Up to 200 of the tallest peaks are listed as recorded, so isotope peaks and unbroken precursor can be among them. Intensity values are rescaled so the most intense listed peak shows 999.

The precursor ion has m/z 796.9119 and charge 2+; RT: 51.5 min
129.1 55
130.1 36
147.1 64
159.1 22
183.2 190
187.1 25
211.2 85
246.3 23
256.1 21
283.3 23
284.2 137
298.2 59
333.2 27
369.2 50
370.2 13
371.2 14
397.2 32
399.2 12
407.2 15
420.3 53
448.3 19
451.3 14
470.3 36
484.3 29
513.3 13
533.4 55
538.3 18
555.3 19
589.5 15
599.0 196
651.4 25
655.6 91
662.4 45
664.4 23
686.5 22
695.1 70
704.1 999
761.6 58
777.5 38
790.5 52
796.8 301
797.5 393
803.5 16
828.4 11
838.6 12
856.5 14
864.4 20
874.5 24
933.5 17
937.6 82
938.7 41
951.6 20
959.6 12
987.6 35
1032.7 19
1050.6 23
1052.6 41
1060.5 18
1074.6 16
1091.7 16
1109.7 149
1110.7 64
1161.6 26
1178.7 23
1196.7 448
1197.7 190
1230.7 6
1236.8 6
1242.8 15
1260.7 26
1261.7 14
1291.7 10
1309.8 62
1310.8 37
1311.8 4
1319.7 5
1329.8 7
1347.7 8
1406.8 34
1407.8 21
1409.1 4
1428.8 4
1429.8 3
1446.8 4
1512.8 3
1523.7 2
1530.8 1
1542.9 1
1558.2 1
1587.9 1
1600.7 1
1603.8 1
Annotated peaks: {"147.1": "y1 +K", "246.3": "y2 +V", "333.2": "y3 +S", "420.3": "y4 +S", "533.4": "y5 +I", "662.4": "y6 +E", "790.5": "y7 +K", "937.6": "y8 +F", "1052.6": "y9 +D", "1109.7": "y10 +G", "1196.7": "y11 +S", "599.0": "y11(2+)", "1309.8": "y12 +I", "655.6": "y12(2+)", "1406.8": "y13 +P", "704.1": "y13(2+)", "761.6": "y14(2+) +D", "187.1": "b2 +AD", "284.2": "b3 +P", "397.2": "b4 +I", "484.3": "b5 +S", "803.5": "b8 +GDF", "1060.5": "b10 +KE", "1260.7": "b12 +IS", "1347.7": "b13 +S", "129.1": "y1-18", "1178.7": "y11-18", "159.1": "a2", "256.1": "a3", "369.2": "a4", "938.7": "y8 iso1", "1110.7": "y10 iso1", "1197.7": "y11 iso1", "1261.7": "b12 iso1", "1310.8": "y12 iso1", "1407.8": "y13 iso1"}
Likeliest peptide: ADPISGDFKEISSVK
Posterior probability: 99%
Theoretical neutral mass: 1591.8094 Da | Intensity explained: 65% | Backbone bonds with an ion: 14 of 14 | Protein match: Proliferation marker protein Ki-67 (MKI67, P46013) | Location: 196-210 | Species: Homo sapiens | Cleavage: one end was not made by the enzyme | Residues the ladder does not order: none

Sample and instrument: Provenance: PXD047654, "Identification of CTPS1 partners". The sample analysed here came from Homo sapiens. Sample conditions: strain: HEK293T; material: cells; extract: GFP-Trap immunoprecipitate, on-bead tryptic digest. Enzymatic digestion was performed using trypsin. Setup: Orbitrap Fusion, HCD. Fragment masses are of low resolution, good to about 0.5 m/z.